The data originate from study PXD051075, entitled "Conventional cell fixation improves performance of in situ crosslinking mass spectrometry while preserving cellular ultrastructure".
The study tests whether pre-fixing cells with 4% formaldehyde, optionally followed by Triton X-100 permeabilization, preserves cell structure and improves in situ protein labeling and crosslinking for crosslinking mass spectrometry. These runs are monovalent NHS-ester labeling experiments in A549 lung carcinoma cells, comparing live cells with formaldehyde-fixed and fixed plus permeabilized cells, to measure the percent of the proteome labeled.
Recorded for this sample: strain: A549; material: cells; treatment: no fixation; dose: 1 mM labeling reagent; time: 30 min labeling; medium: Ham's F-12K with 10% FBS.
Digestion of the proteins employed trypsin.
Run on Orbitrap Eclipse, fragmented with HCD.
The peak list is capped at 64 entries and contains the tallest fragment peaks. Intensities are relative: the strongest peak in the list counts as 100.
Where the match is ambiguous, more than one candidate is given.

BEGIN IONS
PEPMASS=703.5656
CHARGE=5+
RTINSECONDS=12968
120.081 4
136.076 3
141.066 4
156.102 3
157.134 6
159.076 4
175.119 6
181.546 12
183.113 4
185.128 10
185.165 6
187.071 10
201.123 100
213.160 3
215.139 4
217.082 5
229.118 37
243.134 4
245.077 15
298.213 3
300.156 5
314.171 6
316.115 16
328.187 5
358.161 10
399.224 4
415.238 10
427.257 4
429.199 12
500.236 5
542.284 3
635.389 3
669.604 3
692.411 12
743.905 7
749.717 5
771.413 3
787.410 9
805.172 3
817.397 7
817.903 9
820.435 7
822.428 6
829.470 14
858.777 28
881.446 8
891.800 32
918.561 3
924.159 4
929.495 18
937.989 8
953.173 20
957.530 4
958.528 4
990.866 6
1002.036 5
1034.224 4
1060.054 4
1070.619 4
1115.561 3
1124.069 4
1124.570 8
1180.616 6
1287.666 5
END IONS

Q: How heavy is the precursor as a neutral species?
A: 3512.792 Da, found by subtracting 1.00728 from the m/z and multiplying the difference by 5.

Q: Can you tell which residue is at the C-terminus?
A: Arginine (R).

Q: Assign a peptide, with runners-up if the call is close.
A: DLADELALVDVIEDKLKGEMMDLQHGSLFLR 0.99

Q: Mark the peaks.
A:
* 120.081 = immonium F
* 157.134 = internal LA-CO
* 159.076 = internal AD-CO
* 175.119 = y1
* 185.128 = internal LA
* 185.165 = internal LV-CO
* 187.071 = internal AD
* 201.123 = a2
* 213.160 = internal LV
* 215.139 = internal EL-CO
* 217.082 = internal DE-CO
* 229.118 = b2
* 243.134 = internal EL
* 245.077 = internal DE
* 298.213 = internal LAL
* 300.156 = b3
* 314.171 = internal ELA
* 316.115 = internal ADE
* 328.187 = internal LVD
* 358.161 = internal DEL
* 399.224 = internal ALVD
* 415.238 = y7(2+)
* 427.257 = internal ELAL
* 429.199 = internal LADE
* 635.389 = y5
* 692.411 = y6
* 749.717 = y19(3+)
* 787.410 = y20(3+)
* 817.397 = y14(2+)
* 817.903 = y14(2+) M+1
* 820.435 = b15(2+)
* 829.470 = y7
* 858.777 = y22(3+)
* 881.446 = y15(2+)
* 891.800 = y23(3+)
* 929.495 = y24(3+)
* 937.989 = y16(2+)
* 953.173 = y25(3+)
* 957.530 = y8
* 958.528 = y8 M+1
* 990.866 = y26(3+)
* 1002.036 = y17(2+)
* 1070.619 = y9
* 1115.561 = y19-NH3(2+)
* 1124.069 = y19(2+)
* 1124.570 = y19(2+) M+1
* 1180.616 = y20(2+)
* 1287.666 = y22(2+)